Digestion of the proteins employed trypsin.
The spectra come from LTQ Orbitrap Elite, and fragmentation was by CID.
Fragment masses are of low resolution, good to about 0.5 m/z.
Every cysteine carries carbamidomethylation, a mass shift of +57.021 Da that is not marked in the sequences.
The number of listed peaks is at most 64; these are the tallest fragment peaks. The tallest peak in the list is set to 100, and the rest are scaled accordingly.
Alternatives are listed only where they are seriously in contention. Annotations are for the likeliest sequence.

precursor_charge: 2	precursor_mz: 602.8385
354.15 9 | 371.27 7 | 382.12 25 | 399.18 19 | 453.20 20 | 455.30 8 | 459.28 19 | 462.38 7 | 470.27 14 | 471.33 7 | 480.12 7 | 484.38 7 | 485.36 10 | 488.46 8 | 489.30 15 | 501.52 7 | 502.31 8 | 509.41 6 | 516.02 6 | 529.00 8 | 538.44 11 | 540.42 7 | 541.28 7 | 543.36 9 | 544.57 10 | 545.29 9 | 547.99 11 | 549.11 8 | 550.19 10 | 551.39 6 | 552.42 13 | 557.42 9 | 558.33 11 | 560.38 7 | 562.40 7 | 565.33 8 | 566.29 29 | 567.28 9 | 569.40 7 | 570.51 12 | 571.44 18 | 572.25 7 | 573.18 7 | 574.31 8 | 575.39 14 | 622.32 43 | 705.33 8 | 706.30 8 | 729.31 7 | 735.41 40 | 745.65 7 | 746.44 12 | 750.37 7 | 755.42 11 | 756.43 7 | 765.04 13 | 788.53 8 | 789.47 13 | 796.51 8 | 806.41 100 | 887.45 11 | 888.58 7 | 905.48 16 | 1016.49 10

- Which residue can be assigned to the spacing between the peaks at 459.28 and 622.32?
  The peaks are 163.04 apart, matching tyrosine (Y) with residue mass 163.06.

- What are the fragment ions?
  - y4, 459.28
- y5 +Y, 622.32
- y6 +I, 735.41
- y7 +A, 806.41
- y8 +V, 905.48
- y11^2 +AGN, 574.31
- b5, 399.18
- b6 +A, 470.27
- b8 +IY, 746.44
- b5-17, 382.12
- b7-18, 565.33
- b7-17, 566.29
- b8-17, 729.31
- b6-17 or y8^2, 453.20
- b7-17 13C, 567.28

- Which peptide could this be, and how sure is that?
  GAGNVAIYAIQK, very high, 99%